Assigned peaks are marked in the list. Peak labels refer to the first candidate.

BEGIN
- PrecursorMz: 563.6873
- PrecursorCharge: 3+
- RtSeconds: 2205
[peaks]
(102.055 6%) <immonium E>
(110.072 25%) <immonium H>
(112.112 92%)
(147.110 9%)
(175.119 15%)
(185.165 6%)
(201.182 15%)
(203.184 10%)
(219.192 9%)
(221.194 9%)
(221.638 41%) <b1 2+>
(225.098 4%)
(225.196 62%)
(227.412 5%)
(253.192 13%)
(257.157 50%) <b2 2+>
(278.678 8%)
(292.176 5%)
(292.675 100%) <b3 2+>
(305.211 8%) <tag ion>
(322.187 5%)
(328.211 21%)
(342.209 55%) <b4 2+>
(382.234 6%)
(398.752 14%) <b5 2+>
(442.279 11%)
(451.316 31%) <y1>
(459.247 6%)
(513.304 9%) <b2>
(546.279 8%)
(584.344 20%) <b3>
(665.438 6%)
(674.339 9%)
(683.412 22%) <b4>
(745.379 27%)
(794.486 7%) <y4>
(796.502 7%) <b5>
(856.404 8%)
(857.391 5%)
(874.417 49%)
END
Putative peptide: (itraq8)-HAAVLVETIK(itraq8)
Confidence: 99%
PTMs: an iTRAQ 8-plex tag on the N-terminus and an iTRAQ 8-plex tag on K10 | Molecular formula: C63[13C]14H133N19[15N]2O20 | Calculated mass: 1688.0446 Da | Mass error: -2.7 ppm | Cleavages seen: 7 of 9 | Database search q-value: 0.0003 | Residues whose order the peaks leave open: E7-I9

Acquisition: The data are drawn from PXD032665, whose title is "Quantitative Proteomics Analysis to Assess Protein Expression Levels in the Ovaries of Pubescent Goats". Taxon: Capra hircus. Sample conditions: strain: Anhui white goat; material: ovary; itraq mix: prepubertal and pubertal ovaries. Peptides were generated by digestion with trypsin. The mass spectrometer was Q Exactive HF.